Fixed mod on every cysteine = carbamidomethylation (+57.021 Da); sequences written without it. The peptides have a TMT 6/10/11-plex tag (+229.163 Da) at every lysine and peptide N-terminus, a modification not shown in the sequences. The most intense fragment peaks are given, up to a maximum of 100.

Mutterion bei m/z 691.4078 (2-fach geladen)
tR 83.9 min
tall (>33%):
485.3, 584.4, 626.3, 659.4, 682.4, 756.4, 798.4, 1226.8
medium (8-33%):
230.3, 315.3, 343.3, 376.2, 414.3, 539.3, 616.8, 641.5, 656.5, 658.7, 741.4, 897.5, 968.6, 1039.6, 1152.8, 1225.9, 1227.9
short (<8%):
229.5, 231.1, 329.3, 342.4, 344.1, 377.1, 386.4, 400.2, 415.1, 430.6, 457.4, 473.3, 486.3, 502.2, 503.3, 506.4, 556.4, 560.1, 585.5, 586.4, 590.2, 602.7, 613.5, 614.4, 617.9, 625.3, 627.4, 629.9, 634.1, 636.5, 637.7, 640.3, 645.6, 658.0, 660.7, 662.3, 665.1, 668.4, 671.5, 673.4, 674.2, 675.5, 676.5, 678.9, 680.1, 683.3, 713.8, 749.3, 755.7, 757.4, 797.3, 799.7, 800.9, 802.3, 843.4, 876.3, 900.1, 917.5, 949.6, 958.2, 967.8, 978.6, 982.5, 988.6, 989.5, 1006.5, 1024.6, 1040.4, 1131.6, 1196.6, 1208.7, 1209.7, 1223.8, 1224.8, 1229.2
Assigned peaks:
376.2,y1
539.3,y2
626.3,y3
741.4,y4
798.4,y5
897.5,y6
968.6,y7
1039.6,y8
343.3,b1
414.3,b2
485.3,b3
584.4,b4
641.5,b5
756.4,b6
843.4,b7
1006.5,b8
988.6,b8-H2O
315.3,a1
386.4,a2
457.4,a3
556.4,a4
978.6,a8
682.4,prec-H2O²⁺
377.1,y1 M+1
486.3,b3 M+1
585.5,b4 M+1
627.4,y3 M+1
757.4,b6 M+1
989.5,b8-H2O M+1
1040.4,y8 M+1
Possible sequences:
* LAAVGDSYK (0.99)
Modifications: only the fixed ones
Monoisotopic mass: 1380.8019 Da
Precursor error: -0.6 ppm
Explained intensity: 64%
Bonds covered: 8 of 8
Source protein: Ankyrin repeat protein (PAPYR_10338, A0ABQ8U654)
Observed mass: 1380.801 Da
Residues the ladder does not order: none

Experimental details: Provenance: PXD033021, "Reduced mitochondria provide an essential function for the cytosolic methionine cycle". Species: Paratrimastix pyriformis. Recorded for this sample: material: cells; tmt channels: differential centrifugation subcellular fractions (LOPIT). The proteins were cleaved with trypsin. The instrument was Orbitrap Fusion, and the fragmentation method was CID. Fragment masses are of low resolution, good to about 0.5 m/z.